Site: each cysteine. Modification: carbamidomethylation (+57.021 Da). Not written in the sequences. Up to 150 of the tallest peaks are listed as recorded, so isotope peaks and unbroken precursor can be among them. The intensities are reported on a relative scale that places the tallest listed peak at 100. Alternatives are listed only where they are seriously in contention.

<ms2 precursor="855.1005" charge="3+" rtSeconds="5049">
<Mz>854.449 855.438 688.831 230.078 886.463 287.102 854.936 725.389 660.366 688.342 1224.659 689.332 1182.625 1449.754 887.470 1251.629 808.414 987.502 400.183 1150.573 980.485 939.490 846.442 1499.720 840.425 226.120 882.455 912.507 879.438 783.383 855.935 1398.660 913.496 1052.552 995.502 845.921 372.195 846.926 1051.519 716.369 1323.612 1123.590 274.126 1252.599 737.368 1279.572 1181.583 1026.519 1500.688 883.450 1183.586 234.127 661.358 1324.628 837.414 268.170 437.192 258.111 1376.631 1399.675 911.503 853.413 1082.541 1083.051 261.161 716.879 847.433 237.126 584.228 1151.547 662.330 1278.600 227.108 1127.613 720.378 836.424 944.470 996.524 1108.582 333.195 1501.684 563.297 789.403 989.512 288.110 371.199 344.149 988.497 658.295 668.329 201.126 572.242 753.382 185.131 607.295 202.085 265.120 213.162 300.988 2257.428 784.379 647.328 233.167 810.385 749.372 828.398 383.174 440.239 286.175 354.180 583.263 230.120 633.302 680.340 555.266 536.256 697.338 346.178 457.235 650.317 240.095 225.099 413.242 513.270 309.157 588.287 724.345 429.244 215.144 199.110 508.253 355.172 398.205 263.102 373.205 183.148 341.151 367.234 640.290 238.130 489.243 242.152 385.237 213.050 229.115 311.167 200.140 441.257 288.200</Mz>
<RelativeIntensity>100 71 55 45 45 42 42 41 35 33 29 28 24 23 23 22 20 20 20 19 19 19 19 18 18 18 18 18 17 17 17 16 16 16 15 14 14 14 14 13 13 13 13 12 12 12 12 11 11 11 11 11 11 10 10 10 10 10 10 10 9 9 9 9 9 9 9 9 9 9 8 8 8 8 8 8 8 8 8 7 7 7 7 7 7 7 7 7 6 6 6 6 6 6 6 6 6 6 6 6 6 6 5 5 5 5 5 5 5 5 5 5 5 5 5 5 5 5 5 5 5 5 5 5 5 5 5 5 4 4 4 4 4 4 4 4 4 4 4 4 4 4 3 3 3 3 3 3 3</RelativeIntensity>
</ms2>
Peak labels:
mz,ion
563.297,y5
660.366,y6 +P
789.403,y7 +E
886.463,y8 +P
987.502,y9 +T
1150.573,y10 +Y
1251.629,y11 +T
1398.660,y12 +F
1499.720,y13 +T
944.470,y17++
1082.541,y19++ +IY
230.078,b2 +ND
287.102,b3 +G
400.183,b4 +I
513.270,b5 +I
213.050,b2-NH3
202.085,a2
887.470,y8 M+1
988.497,y9 M+1
1083.051,y19++ M+1
1399.675,y12 M+1
What it could be:
* NDGIIYSTSLTFTYTPEPGPRPH	99%
PTMs: none
Chemical formula: C116H171N29O37
Monoisotopic mass: 2562.2391 Da
Mass error: +15.8 ppm
From protein: Recombining binding protein suppressor of hairless (RBPJ, Q06330)
Location: 431-453
Organism: Homo sapiens
Measured neutral mass: 2562.280 Da
Cleavage: one end was not made by the enzyme
Order not fixed by the main ion series: N1-D2, S7-L10, G19-H23

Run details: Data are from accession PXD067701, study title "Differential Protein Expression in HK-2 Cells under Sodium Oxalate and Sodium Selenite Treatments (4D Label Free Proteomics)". Taxon: Homo sapiens. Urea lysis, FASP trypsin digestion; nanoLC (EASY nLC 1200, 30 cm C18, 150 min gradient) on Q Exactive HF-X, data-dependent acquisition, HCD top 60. Conditions of this sample: strain: HK-2; material: cells; treatment: sodium oxalate. Digestion: trypsin. Method used for fragmentation: HCD.